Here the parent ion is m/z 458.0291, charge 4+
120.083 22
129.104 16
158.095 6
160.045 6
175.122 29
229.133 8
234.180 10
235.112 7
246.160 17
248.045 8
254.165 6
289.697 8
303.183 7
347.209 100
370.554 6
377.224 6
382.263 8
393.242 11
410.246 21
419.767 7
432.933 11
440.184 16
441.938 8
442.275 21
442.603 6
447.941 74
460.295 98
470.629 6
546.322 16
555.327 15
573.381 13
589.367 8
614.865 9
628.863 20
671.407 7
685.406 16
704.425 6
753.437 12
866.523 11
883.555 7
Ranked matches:
  KIVM(ox)HKIRPHIATLR [0.80]
Labelled peaks: 158.10: y1-NH3+, 175.12: y1+, 347.21: y6-NH3++, 377.22: b6++, 442.28: y4-H2O+, 447.94: y11+++, 460.30: y4+, 573.38: y5+, 628.86: b10++, 671.41: y11++, 685.41: b11++, 753.44: b6+, 866.52: b7+

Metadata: The sample was prepared from Mus musculus. Anti-DICER or rabbit IgG immunoprecipitation from 17–18 dpp testis lysate, on-bead trypsin digestion; Easy-nLC1200 C18 nanoLC, 30 min gradient, Q Exactive HF-X data-dependent HCD top10; Mascot/Proteome Discoverer search. The protease used was trypsin. Fragmentation: HCD; instrument: Q Exactive HF-X.